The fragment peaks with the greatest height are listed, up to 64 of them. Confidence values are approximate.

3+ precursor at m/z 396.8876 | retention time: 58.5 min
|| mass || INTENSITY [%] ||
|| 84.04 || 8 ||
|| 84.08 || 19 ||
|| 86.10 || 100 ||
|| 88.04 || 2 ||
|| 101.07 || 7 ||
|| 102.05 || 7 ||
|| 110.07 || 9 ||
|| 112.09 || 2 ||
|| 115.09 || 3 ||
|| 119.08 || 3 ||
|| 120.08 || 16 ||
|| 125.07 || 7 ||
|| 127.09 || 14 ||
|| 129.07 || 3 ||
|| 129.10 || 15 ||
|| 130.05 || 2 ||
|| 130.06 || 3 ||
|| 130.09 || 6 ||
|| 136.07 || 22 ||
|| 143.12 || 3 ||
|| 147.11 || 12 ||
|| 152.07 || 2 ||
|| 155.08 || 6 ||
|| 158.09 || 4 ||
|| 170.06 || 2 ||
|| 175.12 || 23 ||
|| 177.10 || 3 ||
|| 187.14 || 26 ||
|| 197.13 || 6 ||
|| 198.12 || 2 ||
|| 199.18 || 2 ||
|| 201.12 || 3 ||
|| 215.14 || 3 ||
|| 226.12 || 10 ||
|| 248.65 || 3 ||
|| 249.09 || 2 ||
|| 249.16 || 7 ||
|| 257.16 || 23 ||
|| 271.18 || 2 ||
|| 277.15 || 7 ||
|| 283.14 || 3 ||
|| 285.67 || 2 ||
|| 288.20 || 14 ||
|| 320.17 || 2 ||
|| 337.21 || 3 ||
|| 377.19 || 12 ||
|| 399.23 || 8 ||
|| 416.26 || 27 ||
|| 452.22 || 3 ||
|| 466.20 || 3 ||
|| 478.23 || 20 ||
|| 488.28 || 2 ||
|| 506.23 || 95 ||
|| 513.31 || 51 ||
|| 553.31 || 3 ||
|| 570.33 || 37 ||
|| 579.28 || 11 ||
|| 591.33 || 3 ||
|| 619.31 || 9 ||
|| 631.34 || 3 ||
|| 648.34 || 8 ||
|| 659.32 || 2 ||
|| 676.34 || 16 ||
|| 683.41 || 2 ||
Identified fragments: 175.12 -> y1 +R, 288.20 -> y2 +I, 416.26 -> y3 +Q, 513.31 -> y4 +P, 257.16 -> y4(2+), 570.33 -> y5 +G, 285.67 -> y5(2+), 683.41 -> y6 +L, 320.17 -> b2 +RY, 377.19 -> b3 +G, 506.23 -> b4 +E, 619.31 -> b5 +L, 676.34 -> b6 +G, 158.09 -> y1-NH3, 271.18 -> y2-NH3, 399.23 -> y3-NH3, 248.65 -> y4-NH3(2+), 553.31 -> y5-NH3, 478.23 -> a4, 648.34 -> a6, 127.09 -> internal GP-CO, 155.08 -> internal GP, 198.12 -> internal PQ-CO, 226.12 -> internal PQ, 283.14 -> internal GPQ, 84.04 -> imm E-H2O, 86.10 -> imm L/I, 101.07 -> imm Q, 102.05 -> imm E, 112.09 -> imm R-NH3, 136.07 -> imm Y
Top candidate: RYGELGPQIR
Certainty: firm, 99%
Modifications: none

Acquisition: Derived from Saccharomyces cerevisiae. The peptides come from proteins digested with trypsin. The instrument was Q Exactive.